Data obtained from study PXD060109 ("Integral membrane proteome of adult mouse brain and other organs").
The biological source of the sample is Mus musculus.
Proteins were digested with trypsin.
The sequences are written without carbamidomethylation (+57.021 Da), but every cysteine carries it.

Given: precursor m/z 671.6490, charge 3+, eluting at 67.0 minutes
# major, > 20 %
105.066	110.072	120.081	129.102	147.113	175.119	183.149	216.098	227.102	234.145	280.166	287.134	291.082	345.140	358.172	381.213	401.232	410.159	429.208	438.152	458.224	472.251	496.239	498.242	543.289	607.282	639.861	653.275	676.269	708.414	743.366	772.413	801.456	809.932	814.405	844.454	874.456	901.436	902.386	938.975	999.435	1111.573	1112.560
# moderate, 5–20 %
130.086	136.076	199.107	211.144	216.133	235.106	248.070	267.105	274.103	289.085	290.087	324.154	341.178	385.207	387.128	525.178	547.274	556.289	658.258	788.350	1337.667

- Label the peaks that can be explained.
  175.119 [y1], 472.251 [y4], 543.289 [y5], 743.366 [y7], 814.405 [y8], 901.436 [y9], 1111.573 [y11], 556.289 [y11^2], 1337.667 [y13], 216.098 [b2], 287.134 [b3], 358.172 [b4], 429.208 [b5], 676.269 [b7], 658.258 [b7-18], 324.154 [int(PEP)]

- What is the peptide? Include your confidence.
  SQAAASCPEPLSAAEAPAER (99%)